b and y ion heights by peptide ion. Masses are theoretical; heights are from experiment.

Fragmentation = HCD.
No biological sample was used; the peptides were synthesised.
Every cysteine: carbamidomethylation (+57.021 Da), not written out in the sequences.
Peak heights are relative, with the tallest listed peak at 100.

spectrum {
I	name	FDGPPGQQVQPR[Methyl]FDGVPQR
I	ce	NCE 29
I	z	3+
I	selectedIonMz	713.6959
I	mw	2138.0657
       MZ       int annotation
  175.119         1        y1
  263.103         5        b2
  320.124         6        b3
  400.230         2        y3
  417.177         3        b4
  543.296        11      y9^2
  556.320         7        y5
  607.325        67     y10^2
  656.860        11     y11^2
  720.889        14     y12^2
  784.918         8     y13^2
  813.429        25     y14^2
  861.955       100     y15^2
  910.482         7     y16^2
  938.992        13     y17^2
  996.506         5     y18^2
}

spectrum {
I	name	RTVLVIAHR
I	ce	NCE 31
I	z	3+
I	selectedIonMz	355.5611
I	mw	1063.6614
       MZ       int annotation
  156.593         5      y2^2
  175.119        49        y1
  192.111         6      y3^2
  248.653         9      y4^2
  258.156         4        b2
  298.187         1      y5^2
  312.178        22        y2
  357.224        52        b3
  383.215        90        y3
  470.309       100        b4
  496.299        79        y4
  569.377        52        b5
  595.367        17        y5
  682.461         4        b6
}

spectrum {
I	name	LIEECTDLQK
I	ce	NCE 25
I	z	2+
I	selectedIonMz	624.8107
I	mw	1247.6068
       MZ       int annotation
  147.113         8        y1
  227.175        57        b2
  275.171         5        y2
  356.218        11        b3
  382.684         4      y6^2
  388.255         6        y3
  485.261         4        b4
  503.282         7        y4
  511.727        10      y8^2
  568.269        10      y9^2
  604.330        10        y5
  645.291         1        b5
  764.361        18        y6
  861.366         2        b7
  893.403        27        y7
 1022.446       100        y8
 1102.509         1        b9
 1135.530         5        y9
}

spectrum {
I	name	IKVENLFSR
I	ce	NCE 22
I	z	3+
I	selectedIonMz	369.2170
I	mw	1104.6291
       MZ       int annotation
  175.119         5        y1
  205.113         7      y3^2
  242.186         3        b2
  261.655         5      y4^2
  262.151        52        y2
  292.674         3      b5^2
  349.216         2      b6^2
  409.219       100        y3
  470.297         4        b4
  496.780        26      y8^2
  522.303        11        y4
  584.340        19        b5
  636.346         3        y5
  697.424         9        b6
  765.389         3        y6
  864.457         1        y7
}

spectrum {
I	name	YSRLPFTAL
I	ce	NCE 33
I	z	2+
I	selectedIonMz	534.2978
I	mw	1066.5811
       MZ       int annotation
  132.102        87        y1
  203.139        88        y2
  251.103         4        b2
  260.648         2      b4^2
  304.187         7        y3
  309.174        24      b5^2
  382.708         9      b6^2
  407.204        37        b3
  433.232        24      b7^2
  468.751         9      b8^2
  520.288        43        b4
  548.308         5        y5
  617.341         7        b5
  764.409        89        b6
  817.493         8        y7
  865.457       100        b7
  904.525        11        y8
  936.494        79        b8
}

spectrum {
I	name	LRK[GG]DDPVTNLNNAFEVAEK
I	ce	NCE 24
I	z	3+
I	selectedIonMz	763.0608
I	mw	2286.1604
       MZ       int annotation
  147.113         7        y1
  276.155         5        y2
  347.193        22        y3
  420.222         7      b6^2
  446.261        10        y4
  454.230         4      y8^2
  469.756        34      b7^2
  520.280        35      b8^2
  567.793         6     y10^2
  575.304        10        y5
  577.302        38      b9^2
  624.815         9     y11^2
  627.357         5        b4
  633.844        71     b10^2
  675.338        20     y12^2
  690.865        15     b11^2
  722.372        38        y6
  742.384        38        b5
  747.887        17     b12^2
  773.399        14     y14^2
  783.405        19     b13^2
  793.409        32        y7
  907.452        43        y8
  921.461         9     b15^2
  938.505        38        b7
  970.995        18     b16^2
 1021.495       100        y9
 1039.553        13        b8
 1134.579        20       y10
 1153.596        14        b9
 1248.622        26       y11
 1349.670        24       y12
}

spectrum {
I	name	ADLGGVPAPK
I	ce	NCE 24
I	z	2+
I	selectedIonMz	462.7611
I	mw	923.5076
       MZ       int annotation
  147.113         1        y1
  187.071        15        b2
  244.166        13        y2
  300.155         7        b3
  315.203         2        y3
  357.177         4        b4
  369.729        31      y8^2
  412.255        31        y4
  414.198         1        b5
  511.324         4        y5
  513.267         3        b6
  568.345        29        y6
  625.367       100        y7
  681.357         3        b8
  738.451        27        y8
  853.478         4        y9
}

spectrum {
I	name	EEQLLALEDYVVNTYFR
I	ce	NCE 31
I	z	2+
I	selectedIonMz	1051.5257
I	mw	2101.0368
       MZ       int annotation
  175.119        19        y1
  259.092        19        b2
  322.187        17        y2
  387.151        93        b3
  485.251        18        y3
  500.235        43        b4
  586.298        16        y4
  613.319        17        b5
  684.356        25        b6
  700.341        36        y5
  797.440         4        b7
  799.410        46        y6
  898.478        33        y7
 1061.542        67        y8
 1176.568        55        y9
 1305.611        82       y10
 1418.695        71       y11
 1489.732       100       y12
 1602.816        27       y13
}

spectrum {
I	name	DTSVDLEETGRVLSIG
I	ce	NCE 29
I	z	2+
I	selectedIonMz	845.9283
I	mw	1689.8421
       MZ       int annotation
  189.123        62        y2
  217.082        36        b2
  276.155        29        y3
  304.114        25        b3
  389.239        11        y4
  403.182        34        b4
  518.209        45        b5
  602.278        75     b11^2
  631.293        27        b6
  644.409        12        y6
  651.812        21     b12^2
  701.430        59        y7
  708.354         9     b13^2
  751.870        14     b14^2
  760.336        14        b7
  802.478        64        y8
  808.412         5     b15^2
  889.379        11        b8
  931.521        89        y9
 1060.563       100       y10
 1173.647        50       y11
 1203.549        39       b11
 1288.674       100       y12
 1302.617        43       b12
 1387.743        20       y13
 1415.701        39       b13
 1474.775         5       y14
 1502.733        11       b14
}

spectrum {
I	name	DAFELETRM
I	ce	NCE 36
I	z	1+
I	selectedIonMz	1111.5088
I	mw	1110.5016
       MZ       int annotation
  150.058         1        y1
  187.071         9        b2
  306.159        11        y2
  334.140        52        b3
  407.207        97        y3
  463.182        74        b4
  536.250         8        y4
  576.266        22        b5
  649.334        47        y5
  705.309         9        b6
  778.376         5        y6
  806.357         3        b7
  925.445         4        y7
  962.458        16        b8
  996.482       100        y8
}

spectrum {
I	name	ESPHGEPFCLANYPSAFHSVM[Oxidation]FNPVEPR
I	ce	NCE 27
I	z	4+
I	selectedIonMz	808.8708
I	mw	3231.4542
       MZ       int annotation
  175.119         1        y1
  272.172        18        y2
  299.171         7      y5^2
  401.214         3        y3
  441.193         3      b8^2
  451.194         2        b4
  508.215         3        b5
  521.208        17      b9^2
  577.615         9     y15^3
  577.750        14     b10^2
  597.336        18        y5
  613.269        12     b11^2
  631.970         2     y16^3
  637.258        10        b6
  664.824         5     y11^2
  670.290        11     b12^2
  711.378         4        y6
  734.310         3        b7
  738.359         4     y12^2
  751.822        14     b13^2
  773.877         3     y13^2
  800.348         2     b14^2
  817.393         7     y14^2
  858.447         5        y7
  865.920       100     y15^2
  881.379         8        b8
  947.451        15     y16^2
 1004.473        27     y17^2
 1005.482        21        y8
 1039.991        13     y18^2
 1041.409        10        b9
 1096.533         4     y19^2
 1104.551         2        y9
 1154.494         4       b10
 1191.583         5       y10
 1225.531         4       b11
 1328.642         2       y11
 1339.574         4       b12
 1502.637         3       b13
}

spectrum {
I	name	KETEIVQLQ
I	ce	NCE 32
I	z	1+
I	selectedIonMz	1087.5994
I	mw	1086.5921
       MZ       int annotation
  147.076        15        y1
  258.145        24        b2
  260.160        18        y2
  359.193        13        b3
  388.219         6        y3
  488.235        36        b4
  601.319       100        b5
  700.388       100        b6
  828.446        65        b7
  941.530        72        b8
}

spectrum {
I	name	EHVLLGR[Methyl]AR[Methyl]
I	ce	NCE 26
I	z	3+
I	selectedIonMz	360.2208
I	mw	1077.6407
       MZ       int annotation
  189.135         2        y1
  244.159         5      y4^2
  260.172         1        y2
  267.109         9        b2
  300.701        12      y5^2
  357.243        58      y6^2
  366.177         2        b3
  406.777       100      y7^2
  475.306         3      y8^2
}